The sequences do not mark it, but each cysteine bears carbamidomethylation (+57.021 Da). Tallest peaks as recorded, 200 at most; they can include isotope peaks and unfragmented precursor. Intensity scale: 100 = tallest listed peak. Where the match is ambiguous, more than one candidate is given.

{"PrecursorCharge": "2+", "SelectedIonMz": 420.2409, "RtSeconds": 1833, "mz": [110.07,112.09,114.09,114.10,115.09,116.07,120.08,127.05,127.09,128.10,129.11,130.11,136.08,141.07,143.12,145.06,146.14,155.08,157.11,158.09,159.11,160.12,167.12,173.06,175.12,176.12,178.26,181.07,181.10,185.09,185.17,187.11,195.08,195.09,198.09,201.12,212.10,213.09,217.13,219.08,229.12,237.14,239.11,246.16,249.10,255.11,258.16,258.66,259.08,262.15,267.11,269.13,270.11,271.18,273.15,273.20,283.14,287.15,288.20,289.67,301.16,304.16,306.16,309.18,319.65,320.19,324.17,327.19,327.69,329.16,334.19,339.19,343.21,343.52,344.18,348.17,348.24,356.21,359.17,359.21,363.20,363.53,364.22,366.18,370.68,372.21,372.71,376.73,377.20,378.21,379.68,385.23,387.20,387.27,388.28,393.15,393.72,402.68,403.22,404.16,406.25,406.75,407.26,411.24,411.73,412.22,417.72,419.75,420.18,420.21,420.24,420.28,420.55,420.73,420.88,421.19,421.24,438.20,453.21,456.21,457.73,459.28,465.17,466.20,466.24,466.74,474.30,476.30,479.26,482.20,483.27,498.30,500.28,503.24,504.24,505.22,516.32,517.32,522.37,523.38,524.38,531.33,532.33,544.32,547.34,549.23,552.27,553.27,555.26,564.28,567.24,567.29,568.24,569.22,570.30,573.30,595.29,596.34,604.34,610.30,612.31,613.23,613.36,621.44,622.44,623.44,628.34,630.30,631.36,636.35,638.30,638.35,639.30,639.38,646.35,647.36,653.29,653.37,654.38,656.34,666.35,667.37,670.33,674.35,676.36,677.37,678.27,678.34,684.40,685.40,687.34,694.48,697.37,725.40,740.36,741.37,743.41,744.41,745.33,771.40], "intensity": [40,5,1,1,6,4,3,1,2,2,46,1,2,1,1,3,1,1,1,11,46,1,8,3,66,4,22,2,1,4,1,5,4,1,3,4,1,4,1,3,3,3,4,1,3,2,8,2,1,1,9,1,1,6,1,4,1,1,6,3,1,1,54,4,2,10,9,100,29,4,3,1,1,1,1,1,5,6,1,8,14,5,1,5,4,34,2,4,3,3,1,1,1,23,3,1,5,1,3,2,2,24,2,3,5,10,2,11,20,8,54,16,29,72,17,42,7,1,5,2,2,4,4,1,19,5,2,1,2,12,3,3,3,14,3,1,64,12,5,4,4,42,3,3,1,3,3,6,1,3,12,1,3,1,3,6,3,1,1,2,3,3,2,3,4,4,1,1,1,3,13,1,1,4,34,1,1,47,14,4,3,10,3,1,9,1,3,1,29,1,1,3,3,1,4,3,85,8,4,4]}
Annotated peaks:
110.07: H immonium
112.09: R-NH3 immonium
157.11: y1-H2O
158.09: y1-NH3
159.11: a2
160.12: a2+i
175.12: y1
176.12: y1+i
187.11: b2
201.12: internal EV-CO
229.12: internal EV
237.14: internal VH
239.11: internal HE-CO
249.10: internal HE-H2O
267.11: internal HE
271.18: y2-NH3
288.20: y2
306.16: b3-H2O
324.17: b3
327.19: y5²⁺
327.69: y5²⁺+i
348.17: internal VHE-H2O
366.18: internal VHE
376.73: y6²⁺
387.27: y3
388.28: y3+i
411.24: prec-H2O²⁺
411.73: prec-NH3²⁺
420.24: prec²⁺
453.21: b4
479.26: internal HEVI
498.30: y4-H2O
516.32: y4
517.32: y4+i
636.35: y5-NH3
653.37: y5
654.38: y5+i
Sequences that fit:
1. SVHEVIR, 99%
PTMs: none | Chemical formula: C36H62N12O11 | Calculated mass: 838.4661 Da | Precursor mass error: +1.4 ppm | Bond coverage: 6 of 6 | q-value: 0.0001 | Source protein: Plasmid partitioning protein RepAa2 (repAa2, Q2K2C5) | Protein's organism: Rhizobium etli | Order not shown by the fragments: none
Likely also present: GDRPFGDRPSR (3+, m/z 420.55): b2 173.06, y2 262.15, b3 329.16, y3 359.21, b6 630.30, b7 745.33

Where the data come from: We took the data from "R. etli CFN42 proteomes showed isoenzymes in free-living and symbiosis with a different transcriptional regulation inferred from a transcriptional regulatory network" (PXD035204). organism=Rhizobium etli CFN 42. The sample: strain: CFN42; material: free-living cells; setting: free-living culture; time: 6 h growth; medium: minimal medium with ammonium chloride and succinate. Digest: trypsin. Recorded with HCD fragmentation (instrument: LTQ).